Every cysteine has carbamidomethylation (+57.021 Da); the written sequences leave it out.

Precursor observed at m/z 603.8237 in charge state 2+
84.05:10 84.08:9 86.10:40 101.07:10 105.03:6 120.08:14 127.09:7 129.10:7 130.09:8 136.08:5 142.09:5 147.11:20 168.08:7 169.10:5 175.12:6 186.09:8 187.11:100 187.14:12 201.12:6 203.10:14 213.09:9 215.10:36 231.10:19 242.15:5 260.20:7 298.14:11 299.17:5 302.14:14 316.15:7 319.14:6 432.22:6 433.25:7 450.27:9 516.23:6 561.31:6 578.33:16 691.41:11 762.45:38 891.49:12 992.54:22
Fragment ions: [(147.11, "y1 +K"), (260.20, "y2 +I"), (450.27, "y3 +W[+3.9949]"), (578.33, "y4 +Q"), (691.41, "y5 +I"), (762.45, "y6 +A"), (891.49, "y7 +E"), (992.54, "y8 +T"), (215.10, "b2 +DV"), (316.15, "b3 +T"), (516.23, "b5 +EA"), (129.10, "y1-H2O"), (130.09, "y1-NH3"), (433.25, "y3-NH3"), (561.31, "y4-NH3"), (298.14, "b3-H2O"), (187.11, "a2"), (201.12, "int VT"), (203.10, "int TE-CO"), (213.09, "int TE-H2O"), (231.10, "int TE"), (242.15, "int IQ"), (302.14, "int TEA"), (319.14, "int QW[+3.9949]"), (432.22, "int IQW[+3.9949]"), (84.05, "imm(E-H2O)"), (84.08, "imm(K-NH3)"), (86.10, "imm(L/I)"), (101.07, "imm(Q)")]
Possible identities:
- DVTEAIQW[+3.9949]IK: probable, 90%
Modified residues: oxidation to kynurenine on W8
Elemental formula: C54H87N13O18
Calculated mass: 1205.6292 Da
Explained intensity: 85%
Bonds covered: 8 of 9
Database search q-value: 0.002
Observed mass: 1205.633 Da
Stretches of unproven order: D1-V2

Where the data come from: The sample was taken from Homo sapiens. Sample details: material: skin; fraction: upper gel band. Digestion was done with trypsin. Spectra were acquired by HCD fragmentation; the instrument was Orbitrap Eclipse.